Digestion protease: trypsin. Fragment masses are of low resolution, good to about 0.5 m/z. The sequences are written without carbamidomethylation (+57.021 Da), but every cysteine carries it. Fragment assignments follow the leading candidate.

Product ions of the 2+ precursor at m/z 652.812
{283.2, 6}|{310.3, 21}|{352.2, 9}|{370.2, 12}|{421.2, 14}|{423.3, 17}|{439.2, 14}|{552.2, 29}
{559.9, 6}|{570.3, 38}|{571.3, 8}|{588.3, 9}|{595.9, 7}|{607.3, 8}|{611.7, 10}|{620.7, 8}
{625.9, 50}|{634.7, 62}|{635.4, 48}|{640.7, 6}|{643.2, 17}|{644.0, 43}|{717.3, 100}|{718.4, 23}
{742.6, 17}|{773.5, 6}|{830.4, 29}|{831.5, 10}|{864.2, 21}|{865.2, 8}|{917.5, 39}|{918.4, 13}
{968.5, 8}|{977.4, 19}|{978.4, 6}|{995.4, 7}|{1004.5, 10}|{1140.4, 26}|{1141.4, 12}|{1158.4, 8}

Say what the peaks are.
717.3 = y5; 644.0 = parent-H2O 2+; 917.5 = y7; 570.3 = y4; 830.4 = y6; 552.2 = y4-H2O; 1140.4 = b11-H2O; 718.4 = y5 isotope; 310.3 = y2; 977.4 = b10-H2O; 423.3 = y3; 918.4 = y7 isotope; 370.2 = b5-H2O; 1141.4 = b11-H2O isotope; 831.5 = y6 isotope; 1004.5 = y8; 588.3 = b7; 1158.4 = b11; 995.4 = b10; 559.9 = y10 2+; 978.4 = b10-H2O isotope; 283.2 = b4-H2O

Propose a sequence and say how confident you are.
EGGGSSLFM(+15.99)LYK (very high)

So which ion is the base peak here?
At m/z 717.3 the ion is y5, which denotes the last 5 residues (FMLYK), charge 1+.

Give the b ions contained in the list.
b7, b10 and b11.

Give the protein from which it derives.
Sema domain-containing protein (A0A8W8LTF4), residues 1419 to 1430; the same sequence is also encoded elsewhere (other genes: 1).

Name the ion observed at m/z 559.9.
The annotation at m/z 559.9 is y10 2+, which stands for the last 10 residues (GGSSLFMLYK), charge 2+.